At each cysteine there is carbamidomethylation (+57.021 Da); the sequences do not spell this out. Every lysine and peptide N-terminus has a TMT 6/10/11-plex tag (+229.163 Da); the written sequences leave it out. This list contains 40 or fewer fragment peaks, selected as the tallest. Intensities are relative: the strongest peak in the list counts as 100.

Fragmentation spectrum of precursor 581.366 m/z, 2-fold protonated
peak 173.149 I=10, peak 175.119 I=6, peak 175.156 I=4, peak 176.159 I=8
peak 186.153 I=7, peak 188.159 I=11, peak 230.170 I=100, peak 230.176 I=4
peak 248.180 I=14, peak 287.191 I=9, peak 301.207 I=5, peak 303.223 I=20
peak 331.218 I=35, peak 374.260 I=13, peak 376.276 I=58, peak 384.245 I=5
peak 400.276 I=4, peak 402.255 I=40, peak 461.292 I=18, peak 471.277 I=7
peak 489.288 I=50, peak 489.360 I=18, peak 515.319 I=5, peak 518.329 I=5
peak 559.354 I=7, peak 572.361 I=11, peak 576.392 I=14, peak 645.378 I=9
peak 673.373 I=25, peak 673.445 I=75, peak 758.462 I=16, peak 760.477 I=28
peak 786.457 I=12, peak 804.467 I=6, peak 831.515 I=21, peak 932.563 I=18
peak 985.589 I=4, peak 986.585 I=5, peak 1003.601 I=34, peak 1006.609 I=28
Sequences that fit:
1. TASPSIK (confidence 99%)
Modified residues: only the fixed ones | Chemical formula: C46[13C]8H94N10[15N]2O15 | Theoretical neutral mass: 1160.7171 Da | Share of listed intensity explained: 75% | Cleavages seen: 6 of 6 | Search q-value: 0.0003 | Neutral mass: 1160.717 Da | Residues whose order the peaks leave open: none
Matched peaks: intact tag (230.17); a1 (303.22); b1 (331.22); a2 (374.26); y1 (376.28); b2-H2O (384.25); b2 (402.26); a3 (461.29); b3-H2O (471.28); b3 (489.29); y2 (489.36); parent-H2O++ (572.36); y3 (576.39); a5 (645.38); b5 (673.37); y4 (673.45); a6 (758.46); y5 (760.48); b6 (786.46); y6 (831.52)

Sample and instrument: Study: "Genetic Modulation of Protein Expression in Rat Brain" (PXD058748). Sample organism: Rattus norvegicus. Conditions of this sample: material: whole brain. Digestion protease: trypsin. Fragmentation was carried out by HCD, with Orbitrap Fusion as the instrument.